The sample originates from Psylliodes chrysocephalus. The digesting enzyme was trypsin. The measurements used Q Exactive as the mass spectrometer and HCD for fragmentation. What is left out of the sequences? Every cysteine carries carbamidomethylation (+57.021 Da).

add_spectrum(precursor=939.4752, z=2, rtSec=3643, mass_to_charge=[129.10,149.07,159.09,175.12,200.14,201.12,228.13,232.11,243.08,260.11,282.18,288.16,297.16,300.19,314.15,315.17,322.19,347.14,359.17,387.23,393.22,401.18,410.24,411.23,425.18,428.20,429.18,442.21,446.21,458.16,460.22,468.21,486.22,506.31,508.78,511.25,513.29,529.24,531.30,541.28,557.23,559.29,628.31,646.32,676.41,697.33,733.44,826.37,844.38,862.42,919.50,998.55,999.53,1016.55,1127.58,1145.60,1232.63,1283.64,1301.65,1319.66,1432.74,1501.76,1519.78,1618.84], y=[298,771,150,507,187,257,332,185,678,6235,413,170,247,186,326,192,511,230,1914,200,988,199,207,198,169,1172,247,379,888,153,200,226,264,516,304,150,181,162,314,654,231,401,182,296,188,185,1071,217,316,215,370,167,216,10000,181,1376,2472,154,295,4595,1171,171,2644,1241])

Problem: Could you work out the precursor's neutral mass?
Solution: 1876.936 Da, from (m/z − 1.00728) × 2.

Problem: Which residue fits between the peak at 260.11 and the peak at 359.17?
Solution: The gap amounts to 99.06; the matching residue is valine (V) at residue mass 99.07.

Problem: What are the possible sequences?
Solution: MQVSLSSEPGEGGIIAFR (prob. 99%)

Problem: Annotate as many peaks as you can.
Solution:
y10: 1016.55
b2: 260.11
y13: 1319.66
y15: 1519.78
y12: 1232.63
b3: 359.17
y11: 1145.60
y16: 1618.84
b4-18: 428.20
y14: 1432.74
y7: 733.44
y3: 393.22
b4: 446.21
b2-17: 243.08
b5-18: 541.28
y4: 506.31
y2: 322.19
y1: 175.12
internal-VSL-18: 282.18
b5: 559.29
y9: 919.50
internal-QV: 228.13
b8-18: 844.38
a5: 531.30
y10^2+: 508.78
b6: 646.32
y13-18: 1301.65
internal-SL: 201.12
b4-17: 429.18
y10-17: 999.53
internal-VSLS: 387.23
internal-QVS: 315.17
y6: 676.41
internal-QV-28: 200.14
internal-VSL: 300.19
a2: 232.11
b6-18: 628.31
y11-18: 1127.58
y15-18: 1501.76
internal-SLS: 288.16
y10-18: 998.55
internal-PGEGGI: 511.25

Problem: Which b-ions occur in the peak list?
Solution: b2, b3, b4, b5 and b6.